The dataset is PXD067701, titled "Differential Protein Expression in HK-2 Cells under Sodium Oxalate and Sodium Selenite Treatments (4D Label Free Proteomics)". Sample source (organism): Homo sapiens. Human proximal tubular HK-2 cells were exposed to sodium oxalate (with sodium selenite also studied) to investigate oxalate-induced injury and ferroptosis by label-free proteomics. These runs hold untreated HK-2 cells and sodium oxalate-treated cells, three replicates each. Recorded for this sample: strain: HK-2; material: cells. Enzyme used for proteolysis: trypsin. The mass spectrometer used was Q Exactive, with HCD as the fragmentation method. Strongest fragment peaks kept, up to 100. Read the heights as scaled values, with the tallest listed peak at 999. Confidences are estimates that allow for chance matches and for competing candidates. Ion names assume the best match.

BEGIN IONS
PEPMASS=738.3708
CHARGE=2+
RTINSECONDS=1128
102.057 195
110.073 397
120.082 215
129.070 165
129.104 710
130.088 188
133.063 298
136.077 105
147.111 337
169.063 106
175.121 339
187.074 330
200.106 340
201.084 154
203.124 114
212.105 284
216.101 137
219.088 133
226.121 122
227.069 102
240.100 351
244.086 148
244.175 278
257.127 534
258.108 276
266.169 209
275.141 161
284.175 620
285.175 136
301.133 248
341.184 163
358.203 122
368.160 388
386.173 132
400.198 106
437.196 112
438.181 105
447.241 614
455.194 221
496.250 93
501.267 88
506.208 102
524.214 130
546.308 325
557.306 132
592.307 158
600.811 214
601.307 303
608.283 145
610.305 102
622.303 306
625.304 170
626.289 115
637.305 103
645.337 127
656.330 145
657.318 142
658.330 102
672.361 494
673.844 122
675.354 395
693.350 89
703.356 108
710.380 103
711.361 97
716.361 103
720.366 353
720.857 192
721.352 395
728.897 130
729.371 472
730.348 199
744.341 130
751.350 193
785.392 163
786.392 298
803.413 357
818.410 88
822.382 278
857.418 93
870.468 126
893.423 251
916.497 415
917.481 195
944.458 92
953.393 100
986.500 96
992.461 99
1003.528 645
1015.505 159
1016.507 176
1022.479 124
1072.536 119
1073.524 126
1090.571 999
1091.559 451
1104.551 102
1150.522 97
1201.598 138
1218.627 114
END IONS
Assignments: 1090.571 = y9 | 129.104 = y1-H2O | 1003.528 = y8 | 284.175 = y2 | 447.241 = y3 | 257.127 = internal GAQ | 729.371 = prec-H2O^2 | 916.497 = y7 | 110.073 = imm. H | 675.354 = y5 | 368.160 = b4-H2O | 803.413 = y6 | 240.100 = b3-H2O | 200.106 = internal AQ | 147.111 = y1 | 187.074 = b2 | 546.308 = y4 | 601.307 = y10-NH3^2 | 786.392 = y6-NH3 | 258.108 = b3 | 301.133 = internal YH | 455.194 = b5-H2O | 600.811 = y10-H2O^2 | 102.057 = a1 | 130.088 = y1-NH3 | 785.392 = y6-H2O | 1201.598 = y10-NH3 | 216.101 = internal QS | 386.173 = b4 | 645.337 = y11^2 | 1073.524 = y9-NH3 | 673.844 = y12^2 | 1072.536 = y9-H2O | 1218.627 = y10 | 169.063 = b2-H2O | 136.077 = imm. Y | 658.330 = y5-NH3 | 986.500 = y8-NH3
Assignment: EGAQSSLQEVYHK, 0.99
Molecular formula: C63H98N18O23; Theoretical neutral mass: 1474.7052 Da; Explained intensity: 53%; Backbone bonds with an ion: 12 of 12; Precursor neutral mass: 1474.727 Da; Order not shown by the fragments: none